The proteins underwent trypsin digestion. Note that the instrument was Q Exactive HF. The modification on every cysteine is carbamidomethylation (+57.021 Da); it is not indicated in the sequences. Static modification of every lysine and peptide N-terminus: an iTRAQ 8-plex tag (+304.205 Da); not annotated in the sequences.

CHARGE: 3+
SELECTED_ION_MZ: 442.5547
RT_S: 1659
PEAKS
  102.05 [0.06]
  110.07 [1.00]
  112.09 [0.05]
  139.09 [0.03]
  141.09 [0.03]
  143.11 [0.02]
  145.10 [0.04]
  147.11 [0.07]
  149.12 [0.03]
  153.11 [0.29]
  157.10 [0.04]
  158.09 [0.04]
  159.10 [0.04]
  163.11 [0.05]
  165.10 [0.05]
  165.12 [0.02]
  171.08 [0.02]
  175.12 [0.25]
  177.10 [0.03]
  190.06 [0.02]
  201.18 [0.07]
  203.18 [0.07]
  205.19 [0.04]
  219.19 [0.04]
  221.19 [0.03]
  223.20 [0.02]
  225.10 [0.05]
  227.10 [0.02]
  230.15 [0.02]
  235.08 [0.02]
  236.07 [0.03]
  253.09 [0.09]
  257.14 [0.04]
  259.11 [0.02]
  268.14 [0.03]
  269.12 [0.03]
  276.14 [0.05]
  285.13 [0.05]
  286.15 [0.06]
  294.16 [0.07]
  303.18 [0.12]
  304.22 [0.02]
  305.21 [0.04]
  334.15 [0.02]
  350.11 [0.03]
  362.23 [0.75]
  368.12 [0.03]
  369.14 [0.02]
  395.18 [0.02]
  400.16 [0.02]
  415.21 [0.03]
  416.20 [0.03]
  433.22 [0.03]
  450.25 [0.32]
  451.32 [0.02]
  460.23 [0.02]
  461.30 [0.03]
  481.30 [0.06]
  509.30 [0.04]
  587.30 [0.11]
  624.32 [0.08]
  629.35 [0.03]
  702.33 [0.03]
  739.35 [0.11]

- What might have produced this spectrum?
  GFDDHFQR [0.99]

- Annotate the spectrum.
  175.12 = y1+, 303.18 = y2+, 450.25 = y3+, 587.30 = y4+, 294.16 = y4++, 702.33 = y5+, 362.23 = b1+, 509.30 = b2+, 624.32 = b3+, 739.35 = b4+, 158.09 = y1-NH3+, 286.15 = y2-NH3+, 433.22 = y3-NH3+, 481.30 = a2+, 225.10 = int. DH-CO, 253.09 = int. DH, 257.14 = int. HF-CO, 276.14 = int. FQ, 285.13 = int. HF, 368.12 = int. DDH, 400.16 = int. DHF, 110.07 = imm(H), 112.09 = imm(R-NH3)